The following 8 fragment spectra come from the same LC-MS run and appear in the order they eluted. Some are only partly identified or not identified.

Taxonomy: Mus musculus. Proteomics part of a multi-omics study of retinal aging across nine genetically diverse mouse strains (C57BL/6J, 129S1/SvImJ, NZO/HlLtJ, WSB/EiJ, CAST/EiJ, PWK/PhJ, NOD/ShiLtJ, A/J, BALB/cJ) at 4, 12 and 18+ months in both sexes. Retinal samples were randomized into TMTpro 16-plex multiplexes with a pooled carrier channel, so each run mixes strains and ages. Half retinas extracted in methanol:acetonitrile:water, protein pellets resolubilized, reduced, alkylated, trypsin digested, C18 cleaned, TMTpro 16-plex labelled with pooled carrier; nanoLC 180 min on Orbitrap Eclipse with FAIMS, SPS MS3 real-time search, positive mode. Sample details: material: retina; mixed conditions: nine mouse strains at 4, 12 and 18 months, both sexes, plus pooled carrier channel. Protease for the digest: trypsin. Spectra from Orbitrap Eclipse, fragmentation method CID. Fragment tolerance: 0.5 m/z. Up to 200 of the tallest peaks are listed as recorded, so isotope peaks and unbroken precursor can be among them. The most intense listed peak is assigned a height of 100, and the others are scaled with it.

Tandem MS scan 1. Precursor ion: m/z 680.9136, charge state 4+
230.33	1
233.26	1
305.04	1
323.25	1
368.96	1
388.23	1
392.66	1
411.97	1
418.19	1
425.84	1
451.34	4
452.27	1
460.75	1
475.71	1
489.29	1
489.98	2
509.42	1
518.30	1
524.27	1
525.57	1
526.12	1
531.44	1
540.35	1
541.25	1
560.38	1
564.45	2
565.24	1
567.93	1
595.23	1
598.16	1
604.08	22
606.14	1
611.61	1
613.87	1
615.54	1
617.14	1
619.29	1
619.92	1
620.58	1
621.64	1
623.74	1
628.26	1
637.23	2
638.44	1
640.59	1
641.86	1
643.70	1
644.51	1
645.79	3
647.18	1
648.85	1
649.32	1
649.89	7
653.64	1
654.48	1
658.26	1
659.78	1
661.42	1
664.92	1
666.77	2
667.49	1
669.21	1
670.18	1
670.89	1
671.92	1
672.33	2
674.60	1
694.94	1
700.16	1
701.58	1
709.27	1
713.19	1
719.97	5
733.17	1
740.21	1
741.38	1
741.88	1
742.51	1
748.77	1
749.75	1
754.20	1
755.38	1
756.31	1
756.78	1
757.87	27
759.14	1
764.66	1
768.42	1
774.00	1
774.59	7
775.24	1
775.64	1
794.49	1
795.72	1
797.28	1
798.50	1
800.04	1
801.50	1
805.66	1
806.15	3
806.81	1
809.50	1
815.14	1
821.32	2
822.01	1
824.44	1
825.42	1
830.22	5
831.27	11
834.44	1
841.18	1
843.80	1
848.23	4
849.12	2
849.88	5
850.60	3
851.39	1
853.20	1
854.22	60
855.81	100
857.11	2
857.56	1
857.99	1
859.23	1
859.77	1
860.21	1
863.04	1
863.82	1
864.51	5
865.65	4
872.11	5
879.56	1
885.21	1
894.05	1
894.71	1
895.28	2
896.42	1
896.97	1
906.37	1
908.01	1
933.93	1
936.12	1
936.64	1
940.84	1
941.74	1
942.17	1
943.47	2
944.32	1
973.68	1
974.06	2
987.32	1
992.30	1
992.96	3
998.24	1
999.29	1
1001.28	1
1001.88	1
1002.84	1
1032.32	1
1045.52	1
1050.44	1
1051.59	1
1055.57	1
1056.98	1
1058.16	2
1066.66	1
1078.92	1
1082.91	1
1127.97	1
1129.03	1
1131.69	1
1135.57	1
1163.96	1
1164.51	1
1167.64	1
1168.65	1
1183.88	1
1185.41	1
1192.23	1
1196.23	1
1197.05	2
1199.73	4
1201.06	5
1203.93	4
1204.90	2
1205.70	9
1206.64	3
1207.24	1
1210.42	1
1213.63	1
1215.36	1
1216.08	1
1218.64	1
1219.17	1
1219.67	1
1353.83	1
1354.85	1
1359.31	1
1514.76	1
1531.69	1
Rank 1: (+304.21)-K(+304.21)LQTC(+57.02)C(+57.02)DK(+304.21)PLLK(+304.21) (near certain)
Assignments: 451.34 [y1]; 564.45 [y2]; 774.59 [y4]; 604.08 [y5++]; 872.11 [y9++]; 992.96 [y11++]; 850.60 [b2]; 489.98 [b3++]; 757.87 [b7++]; 649.89 [b8+++]; 719.97 [b10+++]; 452.27 [y1 M+1]

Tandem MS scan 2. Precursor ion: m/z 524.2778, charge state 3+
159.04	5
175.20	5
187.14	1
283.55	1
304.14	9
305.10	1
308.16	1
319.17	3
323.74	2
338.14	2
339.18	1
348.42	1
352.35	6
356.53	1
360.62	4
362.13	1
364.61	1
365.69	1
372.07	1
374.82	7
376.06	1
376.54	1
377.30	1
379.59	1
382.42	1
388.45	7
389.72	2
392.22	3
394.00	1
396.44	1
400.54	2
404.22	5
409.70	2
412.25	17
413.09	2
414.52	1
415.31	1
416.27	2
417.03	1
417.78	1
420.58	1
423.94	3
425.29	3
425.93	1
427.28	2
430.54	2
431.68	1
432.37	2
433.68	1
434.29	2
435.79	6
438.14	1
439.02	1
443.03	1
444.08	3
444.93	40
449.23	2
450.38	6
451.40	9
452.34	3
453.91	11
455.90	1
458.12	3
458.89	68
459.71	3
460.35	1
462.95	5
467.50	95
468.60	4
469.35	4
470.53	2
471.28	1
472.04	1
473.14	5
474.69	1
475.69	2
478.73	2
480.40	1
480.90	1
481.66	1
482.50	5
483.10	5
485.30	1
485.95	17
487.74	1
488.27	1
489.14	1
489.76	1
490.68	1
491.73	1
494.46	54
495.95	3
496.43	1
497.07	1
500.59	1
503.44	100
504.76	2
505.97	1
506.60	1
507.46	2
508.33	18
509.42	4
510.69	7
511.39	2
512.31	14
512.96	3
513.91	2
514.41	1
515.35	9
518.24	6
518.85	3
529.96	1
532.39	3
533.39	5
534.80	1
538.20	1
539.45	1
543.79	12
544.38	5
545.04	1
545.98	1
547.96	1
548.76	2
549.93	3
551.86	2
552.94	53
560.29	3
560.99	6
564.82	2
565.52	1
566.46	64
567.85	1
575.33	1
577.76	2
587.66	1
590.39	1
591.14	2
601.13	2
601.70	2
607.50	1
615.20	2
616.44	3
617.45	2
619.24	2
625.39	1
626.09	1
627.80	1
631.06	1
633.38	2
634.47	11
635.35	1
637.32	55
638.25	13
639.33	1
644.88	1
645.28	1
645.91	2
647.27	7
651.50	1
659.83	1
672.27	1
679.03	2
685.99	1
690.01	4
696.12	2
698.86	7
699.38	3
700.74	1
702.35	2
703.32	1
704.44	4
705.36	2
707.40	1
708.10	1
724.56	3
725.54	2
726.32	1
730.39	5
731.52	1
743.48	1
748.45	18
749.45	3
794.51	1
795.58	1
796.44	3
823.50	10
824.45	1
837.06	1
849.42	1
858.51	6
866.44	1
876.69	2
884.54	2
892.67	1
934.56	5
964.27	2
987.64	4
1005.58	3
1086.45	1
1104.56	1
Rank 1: (+304.21)-VEGGTWAVYER (near certain)
Assignments: 175.20 [y1]; 304.14 [y2]; 566.46 [y4]; 637.32 [y5]; 319.17 [y5++]; 823.50 [y6]; 412.25 [y6++]; 462.95 [y7++]; 533.39 [b2]; 647.27 [b4]; 748.45 [b5]; 934.56 [b6]; 1005.58 [b7]; 503.44 [b7++]; 552.94 [b8++]; 634.47 [b9++]; 449.23 [y3-H2O]; 453.91 [y7-H2O++]; 515.35 [b2-H2O]; 458.89 [b6-H2O++]; 494.46 [b7-H2O++]; 543.79 [b8-H2O++]; 467.50 [y3 or b6++]; 159.04 [immonium W]; 638.25 [y5 M+1]; 749.45 [b5 M+1]; 824.45 [y6 M+1]

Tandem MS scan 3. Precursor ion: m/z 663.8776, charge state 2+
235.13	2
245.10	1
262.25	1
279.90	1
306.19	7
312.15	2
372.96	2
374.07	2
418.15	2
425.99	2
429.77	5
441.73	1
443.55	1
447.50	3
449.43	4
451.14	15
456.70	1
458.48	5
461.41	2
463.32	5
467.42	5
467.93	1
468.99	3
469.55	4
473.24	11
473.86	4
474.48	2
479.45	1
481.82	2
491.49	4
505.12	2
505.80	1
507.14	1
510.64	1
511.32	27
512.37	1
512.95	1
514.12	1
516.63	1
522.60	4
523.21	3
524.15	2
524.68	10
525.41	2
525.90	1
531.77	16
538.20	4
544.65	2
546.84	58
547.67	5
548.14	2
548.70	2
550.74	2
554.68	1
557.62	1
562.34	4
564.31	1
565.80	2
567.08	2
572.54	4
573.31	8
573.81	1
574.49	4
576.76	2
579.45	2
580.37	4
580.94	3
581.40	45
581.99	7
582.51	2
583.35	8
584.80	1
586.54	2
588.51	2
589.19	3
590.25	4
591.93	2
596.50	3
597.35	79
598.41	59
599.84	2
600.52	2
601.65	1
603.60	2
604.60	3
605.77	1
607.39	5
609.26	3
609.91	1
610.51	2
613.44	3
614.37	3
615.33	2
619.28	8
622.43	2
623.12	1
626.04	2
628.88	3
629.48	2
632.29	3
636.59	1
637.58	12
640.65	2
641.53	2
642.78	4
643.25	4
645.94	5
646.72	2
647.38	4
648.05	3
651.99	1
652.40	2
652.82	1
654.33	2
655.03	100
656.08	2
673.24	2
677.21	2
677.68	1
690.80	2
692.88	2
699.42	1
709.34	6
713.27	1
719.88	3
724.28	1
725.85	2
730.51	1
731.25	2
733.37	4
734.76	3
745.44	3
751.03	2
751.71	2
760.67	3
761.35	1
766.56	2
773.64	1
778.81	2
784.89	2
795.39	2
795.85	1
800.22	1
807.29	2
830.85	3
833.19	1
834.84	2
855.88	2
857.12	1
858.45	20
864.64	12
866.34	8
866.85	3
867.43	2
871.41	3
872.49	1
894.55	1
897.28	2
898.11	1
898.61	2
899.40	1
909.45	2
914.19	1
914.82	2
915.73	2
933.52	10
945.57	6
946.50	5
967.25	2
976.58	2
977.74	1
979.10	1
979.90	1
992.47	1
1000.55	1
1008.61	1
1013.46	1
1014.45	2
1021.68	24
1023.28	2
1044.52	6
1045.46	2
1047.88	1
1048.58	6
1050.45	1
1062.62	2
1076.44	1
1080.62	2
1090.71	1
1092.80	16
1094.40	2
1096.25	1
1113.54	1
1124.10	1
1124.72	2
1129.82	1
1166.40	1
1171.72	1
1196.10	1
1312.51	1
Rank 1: (+304.21)-IVDILYATD (near certain)
Assignments: 235.13 [y2]; 306.19 [y3]; 909.45 [y8]; 745.44 [b4]; 858.45 [b5]; 1021.68 [b6]; 1092.80 [b7]; 451.14 [y4-H2O]; 614.37 [b3-H2O]; 655.03 [precursor-H2O++]

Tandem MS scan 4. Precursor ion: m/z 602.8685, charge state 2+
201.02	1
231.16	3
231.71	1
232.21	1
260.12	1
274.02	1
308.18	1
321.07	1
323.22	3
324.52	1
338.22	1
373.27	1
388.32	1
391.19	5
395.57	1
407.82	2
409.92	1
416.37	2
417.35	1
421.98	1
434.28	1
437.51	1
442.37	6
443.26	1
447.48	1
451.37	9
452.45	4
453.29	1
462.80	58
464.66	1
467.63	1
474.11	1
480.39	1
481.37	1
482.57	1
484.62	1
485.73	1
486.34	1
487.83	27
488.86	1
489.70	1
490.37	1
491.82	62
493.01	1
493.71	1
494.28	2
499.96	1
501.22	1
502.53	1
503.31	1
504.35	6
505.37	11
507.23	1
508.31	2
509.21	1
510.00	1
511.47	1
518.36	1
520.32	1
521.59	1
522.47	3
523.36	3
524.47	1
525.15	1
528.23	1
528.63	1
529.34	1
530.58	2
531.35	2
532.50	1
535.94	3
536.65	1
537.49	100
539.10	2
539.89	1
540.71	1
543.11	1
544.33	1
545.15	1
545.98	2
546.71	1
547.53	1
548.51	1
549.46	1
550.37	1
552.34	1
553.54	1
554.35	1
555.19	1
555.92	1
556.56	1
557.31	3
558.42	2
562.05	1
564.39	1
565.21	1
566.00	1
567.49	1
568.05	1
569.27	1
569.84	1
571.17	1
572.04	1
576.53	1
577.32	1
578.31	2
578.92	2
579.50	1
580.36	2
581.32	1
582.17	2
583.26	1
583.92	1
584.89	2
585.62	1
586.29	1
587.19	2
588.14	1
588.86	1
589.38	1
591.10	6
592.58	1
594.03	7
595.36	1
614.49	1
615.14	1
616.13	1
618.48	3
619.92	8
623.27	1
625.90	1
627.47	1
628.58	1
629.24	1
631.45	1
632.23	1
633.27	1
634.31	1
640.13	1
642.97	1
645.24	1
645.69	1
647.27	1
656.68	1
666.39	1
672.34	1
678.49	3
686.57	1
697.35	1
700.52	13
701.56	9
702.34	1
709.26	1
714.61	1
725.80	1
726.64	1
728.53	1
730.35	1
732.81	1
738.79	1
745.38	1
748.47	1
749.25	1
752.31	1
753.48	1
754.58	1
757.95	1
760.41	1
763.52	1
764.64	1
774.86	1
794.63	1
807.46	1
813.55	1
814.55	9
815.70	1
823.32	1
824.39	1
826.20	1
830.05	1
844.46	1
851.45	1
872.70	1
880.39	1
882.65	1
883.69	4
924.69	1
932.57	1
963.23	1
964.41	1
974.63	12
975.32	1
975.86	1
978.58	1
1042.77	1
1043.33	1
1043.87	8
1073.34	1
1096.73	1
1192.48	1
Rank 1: (+304.21)-VTVPLMGAI (long shot)
Assignments: 391.19 [y4]; 504.35 [y5]; 700.52 [y7]; 505.37 [b2]; 814.55 [b5]; 974.63 [a7]; 594.03 [precursor-H2O++]; 815.70 [b5 M+1]

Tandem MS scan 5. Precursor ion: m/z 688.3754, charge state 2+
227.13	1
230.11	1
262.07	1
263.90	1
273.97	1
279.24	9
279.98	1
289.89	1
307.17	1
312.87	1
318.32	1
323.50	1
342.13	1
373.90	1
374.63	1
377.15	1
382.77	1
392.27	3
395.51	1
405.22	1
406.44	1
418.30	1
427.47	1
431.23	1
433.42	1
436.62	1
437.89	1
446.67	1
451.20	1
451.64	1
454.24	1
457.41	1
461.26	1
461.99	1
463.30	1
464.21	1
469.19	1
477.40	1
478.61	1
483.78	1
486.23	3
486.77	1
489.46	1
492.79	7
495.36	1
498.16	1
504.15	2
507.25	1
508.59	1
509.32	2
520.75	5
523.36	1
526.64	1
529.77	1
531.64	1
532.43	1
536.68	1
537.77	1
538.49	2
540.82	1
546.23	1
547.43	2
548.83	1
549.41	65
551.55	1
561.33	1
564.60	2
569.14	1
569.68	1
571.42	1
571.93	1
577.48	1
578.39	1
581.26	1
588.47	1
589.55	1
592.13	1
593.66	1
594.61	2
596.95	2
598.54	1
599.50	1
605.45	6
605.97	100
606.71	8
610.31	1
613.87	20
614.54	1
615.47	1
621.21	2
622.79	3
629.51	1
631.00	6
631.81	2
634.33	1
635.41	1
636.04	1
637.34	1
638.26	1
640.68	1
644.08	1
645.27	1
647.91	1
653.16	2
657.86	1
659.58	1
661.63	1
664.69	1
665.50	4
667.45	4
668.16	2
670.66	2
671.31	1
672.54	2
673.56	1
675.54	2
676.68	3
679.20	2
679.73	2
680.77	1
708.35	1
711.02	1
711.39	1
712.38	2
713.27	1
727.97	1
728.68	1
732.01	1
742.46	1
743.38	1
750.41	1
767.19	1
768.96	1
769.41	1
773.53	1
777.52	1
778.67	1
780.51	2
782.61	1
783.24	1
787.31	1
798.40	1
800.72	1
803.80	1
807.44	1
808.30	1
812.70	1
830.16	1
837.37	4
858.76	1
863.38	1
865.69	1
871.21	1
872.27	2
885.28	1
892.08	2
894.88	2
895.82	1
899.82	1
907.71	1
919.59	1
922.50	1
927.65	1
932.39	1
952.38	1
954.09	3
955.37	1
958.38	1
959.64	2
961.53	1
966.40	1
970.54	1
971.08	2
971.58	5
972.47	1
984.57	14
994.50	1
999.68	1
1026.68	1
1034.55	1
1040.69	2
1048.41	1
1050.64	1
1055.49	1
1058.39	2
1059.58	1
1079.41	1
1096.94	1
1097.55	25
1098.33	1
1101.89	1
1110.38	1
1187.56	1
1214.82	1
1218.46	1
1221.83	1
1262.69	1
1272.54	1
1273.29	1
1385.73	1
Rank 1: (+304.21)-TTSADGFILF (very likely)
Assignments: 279.24 [y2]; 392.27 [y3]; 665.50 [b4]; 837.37 [b6]; 984.57 [b7]; 1097.55 [b8]

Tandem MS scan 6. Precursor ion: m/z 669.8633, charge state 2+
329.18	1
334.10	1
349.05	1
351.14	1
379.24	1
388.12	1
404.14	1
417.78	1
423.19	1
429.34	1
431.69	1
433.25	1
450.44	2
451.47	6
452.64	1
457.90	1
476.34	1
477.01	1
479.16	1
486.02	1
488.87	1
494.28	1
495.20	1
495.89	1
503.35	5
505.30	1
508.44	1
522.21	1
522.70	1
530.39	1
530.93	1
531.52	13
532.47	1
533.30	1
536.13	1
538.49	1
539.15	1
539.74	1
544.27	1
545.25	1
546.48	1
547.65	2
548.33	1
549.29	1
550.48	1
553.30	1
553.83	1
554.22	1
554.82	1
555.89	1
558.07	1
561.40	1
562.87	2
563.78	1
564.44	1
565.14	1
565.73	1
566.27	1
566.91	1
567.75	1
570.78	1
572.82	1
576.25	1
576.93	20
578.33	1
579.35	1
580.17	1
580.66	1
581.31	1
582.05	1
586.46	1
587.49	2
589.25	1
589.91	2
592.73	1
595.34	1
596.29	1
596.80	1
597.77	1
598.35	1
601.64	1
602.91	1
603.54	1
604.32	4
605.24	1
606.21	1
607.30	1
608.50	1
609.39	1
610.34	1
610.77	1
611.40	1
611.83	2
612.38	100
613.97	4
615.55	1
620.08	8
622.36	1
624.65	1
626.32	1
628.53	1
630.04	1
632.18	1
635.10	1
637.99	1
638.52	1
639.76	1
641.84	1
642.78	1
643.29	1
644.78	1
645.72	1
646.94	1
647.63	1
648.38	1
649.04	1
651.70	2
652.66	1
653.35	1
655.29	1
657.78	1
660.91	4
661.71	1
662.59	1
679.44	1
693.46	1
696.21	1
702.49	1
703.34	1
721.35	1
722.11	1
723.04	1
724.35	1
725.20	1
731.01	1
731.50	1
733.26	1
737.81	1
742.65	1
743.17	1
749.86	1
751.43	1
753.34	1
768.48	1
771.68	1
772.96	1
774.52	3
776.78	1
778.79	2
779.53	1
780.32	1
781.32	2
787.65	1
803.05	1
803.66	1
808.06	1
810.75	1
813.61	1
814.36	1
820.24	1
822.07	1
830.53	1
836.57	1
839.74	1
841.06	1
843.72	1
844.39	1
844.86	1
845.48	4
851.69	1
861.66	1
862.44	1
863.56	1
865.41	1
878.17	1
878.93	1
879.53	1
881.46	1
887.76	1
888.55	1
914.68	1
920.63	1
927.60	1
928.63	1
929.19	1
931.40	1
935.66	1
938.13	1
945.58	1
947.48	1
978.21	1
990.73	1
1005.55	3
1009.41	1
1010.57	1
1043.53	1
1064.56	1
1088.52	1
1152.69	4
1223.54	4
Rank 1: (+304.21)-VWAIAC(+57.02)FAP (very likely)
Assignments: 774.52 [b4]; 845.48 [b5]; 1005.55 [b6]; 1152.69 [b7]; 1223.54 [b8]; 660.91 [precursor-H2O++]

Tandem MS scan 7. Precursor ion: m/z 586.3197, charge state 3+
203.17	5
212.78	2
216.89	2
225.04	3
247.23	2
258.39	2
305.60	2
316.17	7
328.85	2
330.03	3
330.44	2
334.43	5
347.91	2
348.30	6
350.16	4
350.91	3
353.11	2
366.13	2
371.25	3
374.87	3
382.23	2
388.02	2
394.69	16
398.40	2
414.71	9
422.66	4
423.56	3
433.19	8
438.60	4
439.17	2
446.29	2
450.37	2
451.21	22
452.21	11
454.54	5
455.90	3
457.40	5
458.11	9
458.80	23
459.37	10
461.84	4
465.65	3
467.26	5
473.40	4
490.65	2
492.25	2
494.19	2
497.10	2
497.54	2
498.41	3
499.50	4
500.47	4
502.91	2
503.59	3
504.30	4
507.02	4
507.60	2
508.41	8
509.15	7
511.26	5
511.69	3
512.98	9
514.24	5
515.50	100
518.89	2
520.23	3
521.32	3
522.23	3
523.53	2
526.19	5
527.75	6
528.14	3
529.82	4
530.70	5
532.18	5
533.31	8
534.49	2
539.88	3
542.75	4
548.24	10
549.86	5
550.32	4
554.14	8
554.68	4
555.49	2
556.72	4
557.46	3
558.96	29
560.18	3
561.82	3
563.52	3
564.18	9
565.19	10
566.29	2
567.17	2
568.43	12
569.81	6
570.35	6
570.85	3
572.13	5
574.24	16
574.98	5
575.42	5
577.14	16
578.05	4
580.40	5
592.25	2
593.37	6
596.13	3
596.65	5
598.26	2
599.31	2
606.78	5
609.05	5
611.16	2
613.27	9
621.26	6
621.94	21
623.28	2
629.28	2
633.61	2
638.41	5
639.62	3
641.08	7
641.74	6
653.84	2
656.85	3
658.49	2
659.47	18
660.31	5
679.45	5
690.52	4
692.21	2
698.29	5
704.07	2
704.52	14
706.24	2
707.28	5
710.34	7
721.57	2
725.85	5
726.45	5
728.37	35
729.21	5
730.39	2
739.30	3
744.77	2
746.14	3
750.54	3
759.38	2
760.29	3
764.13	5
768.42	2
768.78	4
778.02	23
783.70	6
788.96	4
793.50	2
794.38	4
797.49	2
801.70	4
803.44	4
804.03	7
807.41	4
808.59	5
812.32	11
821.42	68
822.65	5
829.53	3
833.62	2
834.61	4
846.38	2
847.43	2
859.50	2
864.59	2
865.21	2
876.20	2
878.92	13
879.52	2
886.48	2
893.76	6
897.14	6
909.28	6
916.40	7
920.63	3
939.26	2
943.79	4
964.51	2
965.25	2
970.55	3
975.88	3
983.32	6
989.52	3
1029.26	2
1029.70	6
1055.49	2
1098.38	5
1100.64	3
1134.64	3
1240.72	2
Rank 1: (+304.21)-QIIEQLSSGFFSP (very likely)
Assignments: 203.17 [y2]; 350.16 [y3]; 728.37 [y7]; 433.19 [b1]; 659.47 [b3]; 458.80 [b5++]; 1029.70 [b6]; 515.50 [b6++]; 558.96 [b7++]; 704.52 [b10++]; 778.02 [b11++]; 821.42 [b12++]; 621.94 [b9-H2O++]; 660.31 [b3 M+1]; 729.21 [y7 M+1]

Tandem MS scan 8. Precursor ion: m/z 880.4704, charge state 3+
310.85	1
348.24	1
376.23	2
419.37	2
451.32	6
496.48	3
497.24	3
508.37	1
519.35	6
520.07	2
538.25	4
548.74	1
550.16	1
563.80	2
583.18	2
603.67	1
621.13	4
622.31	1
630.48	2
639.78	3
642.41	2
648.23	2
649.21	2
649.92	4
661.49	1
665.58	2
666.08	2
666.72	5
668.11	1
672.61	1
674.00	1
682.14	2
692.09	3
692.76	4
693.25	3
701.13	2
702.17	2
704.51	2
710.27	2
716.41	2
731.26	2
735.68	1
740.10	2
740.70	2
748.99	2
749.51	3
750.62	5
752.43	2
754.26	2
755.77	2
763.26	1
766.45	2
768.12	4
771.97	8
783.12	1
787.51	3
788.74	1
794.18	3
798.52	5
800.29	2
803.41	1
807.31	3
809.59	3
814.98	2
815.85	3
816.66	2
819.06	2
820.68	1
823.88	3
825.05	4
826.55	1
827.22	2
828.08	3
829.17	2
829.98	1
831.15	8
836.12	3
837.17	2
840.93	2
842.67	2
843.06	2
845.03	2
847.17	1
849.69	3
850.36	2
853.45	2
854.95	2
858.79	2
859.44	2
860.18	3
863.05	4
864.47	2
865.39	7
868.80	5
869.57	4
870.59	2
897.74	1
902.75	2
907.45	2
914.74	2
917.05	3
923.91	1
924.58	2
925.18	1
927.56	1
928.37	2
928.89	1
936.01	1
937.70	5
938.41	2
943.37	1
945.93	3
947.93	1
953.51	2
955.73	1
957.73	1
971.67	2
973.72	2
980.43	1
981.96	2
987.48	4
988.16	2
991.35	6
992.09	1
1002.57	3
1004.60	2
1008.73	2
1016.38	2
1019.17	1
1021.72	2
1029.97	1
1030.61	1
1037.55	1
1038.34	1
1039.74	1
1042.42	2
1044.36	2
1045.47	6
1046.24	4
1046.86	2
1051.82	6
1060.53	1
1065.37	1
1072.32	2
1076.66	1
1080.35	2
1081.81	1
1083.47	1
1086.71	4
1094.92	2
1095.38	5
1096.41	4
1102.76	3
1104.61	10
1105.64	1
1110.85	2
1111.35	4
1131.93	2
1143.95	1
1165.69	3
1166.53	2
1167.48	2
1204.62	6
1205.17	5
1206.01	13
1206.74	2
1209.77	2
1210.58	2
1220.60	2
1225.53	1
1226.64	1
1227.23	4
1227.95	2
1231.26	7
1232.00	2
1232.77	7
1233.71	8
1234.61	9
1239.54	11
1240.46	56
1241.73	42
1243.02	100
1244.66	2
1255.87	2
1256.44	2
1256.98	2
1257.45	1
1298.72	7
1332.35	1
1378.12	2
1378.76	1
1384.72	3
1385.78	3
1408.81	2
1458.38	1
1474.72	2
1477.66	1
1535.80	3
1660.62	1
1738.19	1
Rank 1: not identified